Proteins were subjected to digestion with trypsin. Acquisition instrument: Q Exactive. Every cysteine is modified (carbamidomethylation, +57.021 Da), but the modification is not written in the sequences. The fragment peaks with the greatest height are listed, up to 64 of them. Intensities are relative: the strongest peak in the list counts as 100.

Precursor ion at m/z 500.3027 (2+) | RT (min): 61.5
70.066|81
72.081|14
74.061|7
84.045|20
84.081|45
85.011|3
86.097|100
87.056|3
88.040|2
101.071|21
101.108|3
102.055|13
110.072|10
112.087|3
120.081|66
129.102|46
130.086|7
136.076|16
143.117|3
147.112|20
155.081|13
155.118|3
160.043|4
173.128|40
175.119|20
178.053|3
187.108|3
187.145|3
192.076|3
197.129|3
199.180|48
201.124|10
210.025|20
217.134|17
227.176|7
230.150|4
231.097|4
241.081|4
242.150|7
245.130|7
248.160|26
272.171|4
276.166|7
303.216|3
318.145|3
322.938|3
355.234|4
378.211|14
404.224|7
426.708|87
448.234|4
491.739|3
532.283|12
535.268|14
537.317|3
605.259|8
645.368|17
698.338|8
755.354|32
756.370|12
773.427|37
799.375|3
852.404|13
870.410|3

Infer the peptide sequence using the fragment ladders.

The precursor appears at m/z 500.3027 with charge 2+; its neutral mass is 998.591 Da.

Here is the y series, read from the C-terminus and starting from water plus a proton (19.018):
y1 175.119: +156.101 = R
y2 276.166: +101.047 = T
y3 404.224: +128.058 = Q
y4 532.283: +128.059 = Q
y5 645.368: +113.085 = L/I
y6 773.427: +128.059 = Q
Difference between MH+ and the last y ion: 226.17 = maybe L/I + L/I

b series, N-terminal residue first, counted from a proton (1.007):
b2 227.176: +226.169 = maybe L/I + L/I
b3 355.234: +128.058 = Q

The steps fix (226.169 Da)QLQQTR, where a mass stands for residues that they leave open. Read L as L or I.

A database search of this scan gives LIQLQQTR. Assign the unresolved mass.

LI weighs 226.168, for the gap of 226.169.
Calculated mass 998.587 Da; observed 998.591 Da.

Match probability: 0.99
Annotation:
immonium L/I: 86.097
a2: 199.180
y6: 773.427
immonium Q: 101.071
immonium Q-NH3: 84.045
y1: 175.119
y5: 645.368
y6-H2O(2+): 378.211
y4: 532.283
b2: 227.176
y2: 276.166
immonium T: 74.061
y3: 404.224
b3: 355.234
immonium R-NH3: 112.087